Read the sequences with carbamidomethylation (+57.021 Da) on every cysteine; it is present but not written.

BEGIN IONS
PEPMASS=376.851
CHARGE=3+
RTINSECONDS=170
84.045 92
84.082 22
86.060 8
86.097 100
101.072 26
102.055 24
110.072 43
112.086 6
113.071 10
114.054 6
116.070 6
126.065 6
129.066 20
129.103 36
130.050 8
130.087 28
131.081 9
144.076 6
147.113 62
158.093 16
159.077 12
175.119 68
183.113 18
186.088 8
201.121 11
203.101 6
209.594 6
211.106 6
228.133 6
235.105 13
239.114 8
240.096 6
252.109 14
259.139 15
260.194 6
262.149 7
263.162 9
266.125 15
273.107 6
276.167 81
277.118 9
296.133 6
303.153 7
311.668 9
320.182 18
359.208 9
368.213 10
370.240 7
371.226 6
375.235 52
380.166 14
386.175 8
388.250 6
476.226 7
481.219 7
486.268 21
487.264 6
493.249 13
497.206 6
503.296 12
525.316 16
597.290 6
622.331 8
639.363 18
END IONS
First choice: GTH(ox)GQEQVTR
P(correct): 0.60
Could also be: none
Precursor neutral mass: 1127.531 Da
Peak annotations: immonium E-H2O = 84.045, immonium Q = 101.072, immonium E = 102.055, immonium H = 110.072, immonium R-NH3 = 112.086, a2 = 131.081, y1-NH3 = 158.093, b2 = 159.077, y1 = 175.119, y2-NH3 = 259.139, y2 = 276.167, y3 = 375.235, y4-NH3 = 486.268, b5 = 497.206, y4 = 503.296

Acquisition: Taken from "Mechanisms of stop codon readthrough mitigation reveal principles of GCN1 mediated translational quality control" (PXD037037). Species in the dataset: Caenorhabditis elegans and Homo sapiens. The digesting enzyme was trypsin. Setup: Q Exactive HF, HCD.